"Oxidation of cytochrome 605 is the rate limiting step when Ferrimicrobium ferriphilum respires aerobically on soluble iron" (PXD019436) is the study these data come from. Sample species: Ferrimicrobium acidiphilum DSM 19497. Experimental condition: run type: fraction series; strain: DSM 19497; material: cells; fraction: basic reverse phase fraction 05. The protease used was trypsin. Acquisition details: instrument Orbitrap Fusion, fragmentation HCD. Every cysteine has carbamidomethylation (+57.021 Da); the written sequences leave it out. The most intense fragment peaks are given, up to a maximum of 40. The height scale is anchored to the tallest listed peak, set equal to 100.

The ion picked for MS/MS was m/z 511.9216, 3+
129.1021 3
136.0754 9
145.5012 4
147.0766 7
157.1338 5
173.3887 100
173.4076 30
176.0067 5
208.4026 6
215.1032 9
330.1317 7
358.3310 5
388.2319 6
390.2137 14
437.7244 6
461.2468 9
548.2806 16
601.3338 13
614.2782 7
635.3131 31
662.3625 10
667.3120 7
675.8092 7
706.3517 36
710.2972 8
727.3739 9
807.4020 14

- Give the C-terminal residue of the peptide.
  Arginine, i.e. R.

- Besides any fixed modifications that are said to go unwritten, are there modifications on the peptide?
  Modifications to report: none.

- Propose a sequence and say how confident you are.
  VDDVANLTASSASQR 0.99

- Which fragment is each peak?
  [(215.1032, "b2"), (330.1317, "b3"), (390.2137, "y3"), (461.2468, "y4"), (548.2806, "y5"), (614.2782, "b6"), (635.3131, "y6"), (706.3517, "y7"), (727.3739, "b7"), (807.4020, "y8")]

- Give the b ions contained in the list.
  b2, b3, b6 and b7.

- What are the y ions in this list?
  y3, y4, y5, y6, y7 and y8.

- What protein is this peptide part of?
  non-specific serine/threonine protein kinase (spk1, A0A0D8FWM5), residues 379 to 393.